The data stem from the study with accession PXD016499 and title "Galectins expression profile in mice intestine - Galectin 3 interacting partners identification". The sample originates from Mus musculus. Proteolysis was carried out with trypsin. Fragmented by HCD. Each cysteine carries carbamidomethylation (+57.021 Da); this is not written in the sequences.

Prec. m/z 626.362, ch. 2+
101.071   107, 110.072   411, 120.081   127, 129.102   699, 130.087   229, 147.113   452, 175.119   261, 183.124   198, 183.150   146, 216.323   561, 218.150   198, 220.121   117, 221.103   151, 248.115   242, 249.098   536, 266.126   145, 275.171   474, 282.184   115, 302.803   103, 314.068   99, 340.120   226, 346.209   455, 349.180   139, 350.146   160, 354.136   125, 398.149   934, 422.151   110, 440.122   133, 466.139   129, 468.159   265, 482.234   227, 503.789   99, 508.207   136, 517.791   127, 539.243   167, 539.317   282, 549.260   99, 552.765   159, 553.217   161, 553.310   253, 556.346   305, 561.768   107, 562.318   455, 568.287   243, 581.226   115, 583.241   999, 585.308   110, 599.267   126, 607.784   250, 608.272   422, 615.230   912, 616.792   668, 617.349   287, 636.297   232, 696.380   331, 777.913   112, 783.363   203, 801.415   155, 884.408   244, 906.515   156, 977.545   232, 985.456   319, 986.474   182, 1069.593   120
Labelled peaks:
- y1-H2O, 129.102
- y3, 275.171
- y4, 346.209
- y1, 147.113
- b6, 696.380
- y6, 556.346
- y6-NH3, 539.317
- b11++, 553.310
- b5, 568.287
- b9, 977.545
- y1-NH3, 130.087
- b1, 183.124
- y2, 218.150
- b8, 906.515
- b10++, 517.791
- y11, 1069.593
- imm Q, 101.071
ID: [+26.0157]-RAQGEKPLAGAK [85%]
Theoretical neutral mass: 1250.7095 Da; Matched intensity: 29%; Precursor neutral mass: 1250.709 Da